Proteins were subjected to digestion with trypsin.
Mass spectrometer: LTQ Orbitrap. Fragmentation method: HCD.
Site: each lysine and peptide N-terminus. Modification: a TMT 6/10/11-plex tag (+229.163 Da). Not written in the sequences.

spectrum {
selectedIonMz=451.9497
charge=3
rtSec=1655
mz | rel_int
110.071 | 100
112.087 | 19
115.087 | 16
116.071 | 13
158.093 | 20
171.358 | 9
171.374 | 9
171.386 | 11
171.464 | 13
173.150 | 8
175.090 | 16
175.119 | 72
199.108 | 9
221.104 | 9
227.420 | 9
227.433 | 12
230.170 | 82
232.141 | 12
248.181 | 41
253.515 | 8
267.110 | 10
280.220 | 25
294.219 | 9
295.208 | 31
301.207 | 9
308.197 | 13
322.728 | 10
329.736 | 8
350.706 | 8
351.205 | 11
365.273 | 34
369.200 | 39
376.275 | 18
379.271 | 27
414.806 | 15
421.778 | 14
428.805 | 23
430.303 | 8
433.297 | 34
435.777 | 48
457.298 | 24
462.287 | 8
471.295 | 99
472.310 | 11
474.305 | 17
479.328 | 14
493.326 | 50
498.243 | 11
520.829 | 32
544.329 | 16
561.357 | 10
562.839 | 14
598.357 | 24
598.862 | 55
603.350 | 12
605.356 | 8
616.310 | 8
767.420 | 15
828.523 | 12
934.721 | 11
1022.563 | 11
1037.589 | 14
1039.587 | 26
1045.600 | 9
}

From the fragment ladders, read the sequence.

Precursor m/z 451.9497 at 3+ works out to 1352.827 Da neutral mass.

y series read C-terminus first; origin at water plus a proton (19.018):
y1 175.119: +156.101 = R
y2 232.141: +57.022 = G
y3 369.200: +137.059 = H
y4 498.243: +129.043 = E
y ion 767.420: +269.177 = possibly L/I + R (order not shown)
Last y ion to MH+: 586.41 = K(+229.16) with the terminal +229.16

So far the sequence reads K<gap 269.177>EHGR, with masses in place of the unread parts.

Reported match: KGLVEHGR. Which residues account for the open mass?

GLV weighs 269.174, for the gap of 269.177.
Whole peptide: calculated 1352.829 Da, measured 1352.827.

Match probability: 99%
Interpreted peaks: 110.071 imm. H, 230.170 intact tag, 175.119 y1, 493.326 b5^2+, 369.200 y3, 379.271 b3^2+, 428.805 b4^2+, 158.093 y1-17, 112.087 imm. R-17, 767.420 y7, 232.141 y2, 498.243 y4, 322.728 b2^2+, 294.219 b1^2+